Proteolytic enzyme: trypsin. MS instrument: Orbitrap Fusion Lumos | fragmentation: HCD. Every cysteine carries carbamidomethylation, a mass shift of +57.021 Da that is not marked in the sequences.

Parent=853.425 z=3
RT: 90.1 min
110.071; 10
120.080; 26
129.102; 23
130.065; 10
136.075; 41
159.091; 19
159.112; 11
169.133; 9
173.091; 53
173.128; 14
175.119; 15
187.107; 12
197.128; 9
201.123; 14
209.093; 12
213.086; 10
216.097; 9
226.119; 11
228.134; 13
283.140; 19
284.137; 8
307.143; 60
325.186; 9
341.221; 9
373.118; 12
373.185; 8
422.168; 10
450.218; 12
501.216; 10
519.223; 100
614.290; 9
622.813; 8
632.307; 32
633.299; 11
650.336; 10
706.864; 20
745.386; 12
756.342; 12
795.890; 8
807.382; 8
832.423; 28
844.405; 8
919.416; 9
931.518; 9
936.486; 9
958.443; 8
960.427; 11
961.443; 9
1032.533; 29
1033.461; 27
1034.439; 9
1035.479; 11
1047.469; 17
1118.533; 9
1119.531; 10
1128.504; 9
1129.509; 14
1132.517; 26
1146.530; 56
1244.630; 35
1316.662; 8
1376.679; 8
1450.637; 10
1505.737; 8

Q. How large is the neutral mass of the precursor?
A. 2557.253 Da, obtained as 3 × (m/z − 1.00728).

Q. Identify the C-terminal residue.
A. Lysine (K)

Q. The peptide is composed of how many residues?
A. 22 residues in total.

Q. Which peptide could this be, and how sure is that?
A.
* VSFGNNHYNLPPWSISILPDCK (confident, 99%)

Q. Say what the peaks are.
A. 307.143 (y2), 422.168 (y3), 519.223 (y4), 632.307 (y5), 745.386 (y6), 832.423 (y7), 1032.533 (y9), 706.864 (y12++), 187.107 (b2), 756.342 (b7), 1146.530 (b10), 807.382 (b14++), 129.102 (y1-H2O), 501.216 (y4-H2O), 614.290 (y5-H2O), 373.185 (b4-H2O), 1129.509 (b10-NH3), 159.112 (a2), 1118.533 (a10), 173.128 (internal SI-CO), 201.123 (internal SI), 213.086 (internal PD), 228.134 (internal NL), 284.137 (internal PW), 325.186 (internal NLP), 373.118 (internal PDC), 110.071 (immonium H), 120.080 (immonium F), 136.075 (immonium Y), 159.091 (immonium W), 1119.531 (a10 13C)

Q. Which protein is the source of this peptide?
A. Beta-galactosidase 1 (BGAL1, Q9SCW1), residues 394 to 415; the same sequence is also encoded elsewhere (other genes: 4).

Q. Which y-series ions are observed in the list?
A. y2, y3, y4, y5, y6, y7, y9 and y12.

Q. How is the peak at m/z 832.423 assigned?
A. At m/z 832.423 the ion is y7, which denotes the last 7 residues (SILPDCK), charge 1+.